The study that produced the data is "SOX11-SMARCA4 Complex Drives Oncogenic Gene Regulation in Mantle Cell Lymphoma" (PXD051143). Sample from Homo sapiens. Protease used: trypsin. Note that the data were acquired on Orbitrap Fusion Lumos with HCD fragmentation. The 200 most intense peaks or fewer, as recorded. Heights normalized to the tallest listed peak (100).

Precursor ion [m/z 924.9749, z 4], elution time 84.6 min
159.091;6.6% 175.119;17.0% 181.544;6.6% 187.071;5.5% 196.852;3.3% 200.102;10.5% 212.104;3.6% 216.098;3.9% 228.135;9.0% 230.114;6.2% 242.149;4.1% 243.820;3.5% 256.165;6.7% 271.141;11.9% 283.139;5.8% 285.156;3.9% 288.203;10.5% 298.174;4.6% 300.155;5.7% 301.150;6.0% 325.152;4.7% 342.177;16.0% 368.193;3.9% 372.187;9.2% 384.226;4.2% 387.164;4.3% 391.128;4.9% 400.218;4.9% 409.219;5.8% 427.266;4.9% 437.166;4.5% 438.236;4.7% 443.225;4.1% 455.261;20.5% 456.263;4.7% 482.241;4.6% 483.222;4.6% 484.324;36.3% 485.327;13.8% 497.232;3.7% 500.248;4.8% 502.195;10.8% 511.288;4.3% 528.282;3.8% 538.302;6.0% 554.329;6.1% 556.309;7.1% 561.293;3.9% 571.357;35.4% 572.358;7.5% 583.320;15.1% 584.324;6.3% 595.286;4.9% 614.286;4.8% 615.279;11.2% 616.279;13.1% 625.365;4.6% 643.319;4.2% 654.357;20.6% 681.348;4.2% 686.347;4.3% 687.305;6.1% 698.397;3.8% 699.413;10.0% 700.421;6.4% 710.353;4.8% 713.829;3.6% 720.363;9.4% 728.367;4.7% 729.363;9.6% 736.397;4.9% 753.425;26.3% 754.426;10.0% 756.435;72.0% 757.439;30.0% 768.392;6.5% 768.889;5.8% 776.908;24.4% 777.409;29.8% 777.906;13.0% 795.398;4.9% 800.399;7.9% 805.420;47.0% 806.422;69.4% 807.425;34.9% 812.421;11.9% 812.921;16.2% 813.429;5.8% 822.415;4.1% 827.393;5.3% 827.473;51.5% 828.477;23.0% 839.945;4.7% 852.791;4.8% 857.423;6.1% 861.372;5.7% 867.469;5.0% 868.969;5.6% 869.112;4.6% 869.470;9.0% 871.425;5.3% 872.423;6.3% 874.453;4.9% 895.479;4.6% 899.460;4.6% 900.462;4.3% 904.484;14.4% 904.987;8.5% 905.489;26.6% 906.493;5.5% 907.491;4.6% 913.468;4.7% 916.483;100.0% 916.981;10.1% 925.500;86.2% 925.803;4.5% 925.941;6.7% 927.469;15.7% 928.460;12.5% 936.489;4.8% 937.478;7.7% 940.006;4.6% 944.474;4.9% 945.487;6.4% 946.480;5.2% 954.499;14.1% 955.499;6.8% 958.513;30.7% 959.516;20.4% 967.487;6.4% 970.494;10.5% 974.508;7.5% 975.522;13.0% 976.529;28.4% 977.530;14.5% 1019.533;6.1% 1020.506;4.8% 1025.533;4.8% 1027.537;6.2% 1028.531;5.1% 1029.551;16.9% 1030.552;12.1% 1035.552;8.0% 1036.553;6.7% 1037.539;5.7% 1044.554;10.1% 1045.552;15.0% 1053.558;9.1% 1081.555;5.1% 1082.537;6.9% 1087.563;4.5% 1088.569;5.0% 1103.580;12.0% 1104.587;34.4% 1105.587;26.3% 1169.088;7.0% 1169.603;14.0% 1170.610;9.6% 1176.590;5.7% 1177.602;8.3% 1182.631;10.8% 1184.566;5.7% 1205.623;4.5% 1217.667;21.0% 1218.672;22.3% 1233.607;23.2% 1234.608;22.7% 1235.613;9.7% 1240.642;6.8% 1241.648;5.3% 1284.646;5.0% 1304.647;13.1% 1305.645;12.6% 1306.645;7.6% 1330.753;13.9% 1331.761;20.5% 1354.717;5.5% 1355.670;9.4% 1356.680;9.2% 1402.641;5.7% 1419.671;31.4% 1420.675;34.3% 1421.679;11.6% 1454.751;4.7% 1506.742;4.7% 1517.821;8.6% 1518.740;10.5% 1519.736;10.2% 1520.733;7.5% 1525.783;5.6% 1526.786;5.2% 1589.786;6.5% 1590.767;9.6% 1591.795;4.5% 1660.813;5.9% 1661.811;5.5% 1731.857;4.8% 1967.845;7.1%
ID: AQAALQAVNSVQSGNLALAASAAAVDAGM[+15.9949]AMAGQSPVLR
Est. probability: 60%
Other contenders: AQAALQAVNSVQSGNLALAASAAAVDAGMAM[+15.9949]AGQSPVLR (40%)
Positional isomers that this scan does not fully resolve.
Source protein: Polypyrimidine tract-binding protein 1 (PTBP1, P26599) | Species: Homo sapiens | Measured neutral mass: 3695.870 Da
Identified fragments (first sequence): 175.119 (y1); 200.102 (b2); 212.104 (AAS-H2O internal); 230.114 (AAS internal); 242.149 (AAV internal); 256.165 (AAL internal); 271.141 (b3); 283.139 (VNS-H2O internal); 285.156 (AVN internal); 288.203 (y2); 301.150 (VNS internal); 325.152 (b4-NH3); 342.177 (b4); 372.187 (AVNS internal); 384.226 (QAAL internal); 387.164 (QSGN internal); 391.128 (DAGM[+15.9949] internal); 400.218 (VNSV internal); 427.266 (a5); 438.236 (b5-NH3); 455.261 (b5); 456.263 (b5 iso1); 484.324 (y4); 485.327 (y4 iso1); 554.329 (y5-NH3); 571.357 (y5); 572.358 (y5 iso1); 583.320 (b6); 584.324 (b6 iso1); 654.357 (b7); 699.413 (y6); 700.421 (y6 iso1); 736.397 (b8-NH3); 753.425 (b8); 754.426 (b8 iso1); 756.435 (y7); 757.439 (y7 iso1); 795.398 (y16++); 827.473 (y8); 828.477 (y8 iso1); 857.423 (y18-H2O++); 867.469 (b9); 936.489 (b10-H2O); 937.478 (b10-NH3); 954.499 (b10); 955.499 (b10 iso1); 958.513 (y9); 959.516 (y9 iso1); 1029.551 (y10); 1030.552 (y10 iso1); 1035.552 (b11-H2O); 1036.553 (b11-H2O iso1); 1169.603 (y12-CH4SO); 1170.610 (y12-CH4SO iso1); 1176.590 (y11); 1177.602 (y25-H2O++); 1233.607 (y12); 1234.608 (y12 iso1); 1235.613 (y12 iso2); 1240.642 (y13-CH4SO); 1241.648 (y13-CH4SO iso1); 1304.647 (y13); 1305.645 (y13 iso1); 1306.645 (y13 iso2); 1355.670 (y14-CH4SO); 1356.680 (y14-CH4SO iso1); 1402.641 (y14-NH3); 1419.671 (y14); 1420.675 (y14 iso1); 1421.679 (y14 iso2); 1518.740 (y15); 1519.736 (y15 iso1); 1520.733 (y15 iso2); 1525.783 (y16-CH4SO); 1526.786 (y16-CH4SO iso1); 1589.786 (y16); 1660.813 (y17); 1661.811 (y17 iso1); 1731.857 (y18)